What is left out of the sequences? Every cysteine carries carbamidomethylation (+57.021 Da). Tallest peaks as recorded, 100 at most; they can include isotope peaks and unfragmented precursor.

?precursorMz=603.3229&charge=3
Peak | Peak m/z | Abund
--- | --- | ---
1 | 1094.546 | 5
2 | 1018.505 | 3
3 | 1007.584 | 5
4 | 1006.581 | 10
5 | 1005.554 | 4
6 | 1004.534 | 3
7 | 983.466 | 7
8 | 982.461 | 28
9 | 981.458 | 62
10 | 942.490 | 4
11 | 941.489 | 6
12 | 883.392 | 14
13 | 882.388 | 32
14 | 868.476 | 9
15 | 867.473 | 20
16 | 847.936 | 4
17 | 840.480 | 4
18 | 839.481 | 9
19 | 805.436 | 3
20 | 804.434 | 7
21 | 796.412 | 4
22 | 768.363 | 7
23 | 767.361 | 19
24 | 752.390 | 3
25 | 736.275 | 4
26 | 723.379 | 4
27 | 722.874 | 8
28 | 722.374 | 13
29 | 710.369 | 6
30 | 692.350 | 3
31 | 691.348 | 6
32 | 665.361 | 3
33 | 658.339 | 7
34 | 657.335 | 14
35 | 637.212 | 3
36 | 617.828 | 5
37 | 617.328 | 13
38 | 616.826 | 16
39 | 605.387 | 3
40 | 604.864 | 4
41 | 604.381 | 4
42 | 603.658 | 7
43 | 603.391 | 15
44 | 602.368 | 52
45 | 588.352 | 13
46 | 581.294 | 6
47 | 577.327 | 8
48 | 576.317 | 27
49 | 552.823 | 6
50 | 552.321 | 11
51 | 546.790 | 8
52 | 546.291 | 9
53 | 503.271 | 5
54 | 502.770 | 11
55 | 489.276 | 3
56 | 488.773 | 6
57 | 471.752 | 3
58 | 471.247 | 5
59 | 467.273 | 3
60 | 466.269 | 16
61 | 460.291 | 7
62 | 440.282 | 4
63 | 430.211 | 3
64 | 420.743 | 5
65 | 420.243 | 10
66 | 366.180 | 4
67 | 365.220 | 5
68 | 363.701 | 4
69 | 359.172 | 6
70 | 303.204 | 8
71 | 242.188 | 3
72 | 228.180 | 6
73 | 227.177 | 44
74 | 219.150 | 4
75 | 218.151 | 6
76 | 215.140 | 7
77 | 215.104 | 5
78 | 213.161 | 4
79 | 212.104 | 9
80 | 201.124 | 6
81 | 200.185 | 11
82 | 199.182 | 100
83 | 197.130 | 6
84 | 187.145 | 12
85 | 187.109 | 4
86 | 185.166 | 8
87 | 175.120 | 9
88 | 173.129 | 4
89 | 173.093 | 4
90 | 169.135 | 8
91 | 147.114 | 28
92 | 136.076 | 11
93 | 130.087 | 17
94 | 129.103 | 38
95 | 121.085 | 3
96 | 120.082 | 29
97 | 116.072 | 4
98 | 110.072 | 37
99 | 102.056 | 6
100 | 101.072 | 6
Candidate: LTGDRNPLHIDPNFAK
Conf.: confident, 99%
Modifications: none | Formula: C80H126N24O24 | Cleavages seen: 10 of 15 | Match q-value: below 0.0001 | Protein: Peroxisomal hydratase-dehydrogenase-epimerase (FOX2, A0A1D8PJ13) | Taxon: Candida albicans | Order not fixed by the main ion series: G3-N6, P7-L8, P12-N13
Assigned peaks:
y1 +K	147.114
y2 +A	218.151
y3 +F	365.220
y5 +PN	576.317
y6 +D	691.348
y7 +I	804.434
y8 +H	941.489
y8++	471.247
y15++	847.936
b2 +LT	215.140
b6	657.335
b8 +PL	867.473
b9 +H	1004.534
b9++	502.770
b11++ +ID	616.826
b13++ +PN	722.374
y1-H2O	129.103
y1-NH3	130.087
y2-NH3	201.124
b2-H2O	197.130
a2	187.145
a8	839.481
int PNF	359.172
int HID	366.180
int PNFA	430.211
immonium H	110.072
immonium F	120.082
immonium F isotope	121.085
y8++ isotope	471.752
b9++ isotope	503.271
b11++ isotope	617.328
b11++ 2nd isotope	617.828
b6 isotope	658.339
y6 isotope	692.350
b13++ isotope	722.874
b13++ 2nd isotope	723.379
y7 isotope	805.436
a8 isotope	840.480
b8 isotope	868.476
y8 isotope	942.490
Looks chimeric with: LIVDGEDYGVK [z=2] - b2 227.177, y3 303.204, y4 466.269, y5 581.294, y7 767.361, y8 882.388, y9 981.458, y10 1094.546

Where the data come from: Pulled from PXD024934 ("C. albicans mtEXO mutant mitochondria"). The analysed material came from Candida albicans. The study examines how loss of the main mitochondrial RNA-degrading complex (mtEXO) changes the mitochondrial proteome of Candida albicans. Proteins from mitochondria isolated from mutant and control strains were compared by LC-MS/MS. Sample conditions: material: isolated mitochondria; extract: FASP trypsin digest. Enzymatic digestion was performed using trypsin. MS/MS on LTQ Orbitrap Elite, fragmentation by HCD.